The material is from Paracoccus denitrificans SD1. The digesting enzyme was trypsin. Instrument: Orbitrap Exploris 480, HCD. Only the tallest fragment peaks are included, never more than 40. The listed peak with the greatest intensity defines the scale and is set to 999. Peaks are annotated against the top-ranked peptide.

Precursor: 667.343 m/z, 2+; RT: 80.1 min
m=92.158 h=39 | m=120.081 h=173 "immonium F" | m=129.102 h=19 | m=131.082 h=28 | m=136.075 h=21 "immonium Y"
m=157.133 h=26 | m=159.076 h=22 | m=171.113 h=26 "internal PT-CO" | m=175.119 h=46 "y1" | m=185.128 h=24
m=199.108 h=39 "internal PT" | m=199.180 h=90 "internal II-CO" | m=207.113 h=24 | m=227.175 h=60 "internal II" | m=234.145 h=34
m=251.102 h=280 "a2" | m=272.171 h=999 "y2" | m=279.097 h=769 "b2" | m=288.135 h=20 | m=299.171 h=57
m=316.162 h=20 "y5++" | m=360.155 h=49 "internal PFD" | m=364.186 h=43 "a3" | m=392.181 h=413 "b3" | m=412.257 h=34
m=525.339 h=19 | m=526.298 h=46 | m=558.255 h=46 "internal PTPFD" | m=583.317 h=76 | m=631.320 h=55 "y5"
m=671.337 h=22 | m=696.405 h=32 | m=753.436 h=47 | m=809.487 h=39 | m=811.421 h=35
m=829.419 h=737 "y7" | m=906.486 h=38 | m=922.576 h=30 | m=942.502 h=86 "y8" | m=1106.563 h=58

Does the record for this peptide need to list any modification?
No modification to report.

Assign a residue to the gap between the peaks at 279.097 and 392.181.
Peak-to-peak difference 113.084; matches leucine or isoleucine (L/I), residue mass 113.084.

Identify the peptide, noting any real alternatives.
DYIIPTPFDPR
Est. probability: 0.99
Probably co-isolated: AINIILLGPPGAGK, 2+, precursor 667.41. Ions: 185.128 b2, 299.171 b3, 412.257 b4, 525.339 b5, 526.298 y6, 583.317 y7, 696.405 y8, 809.487 y9, 922.576 y10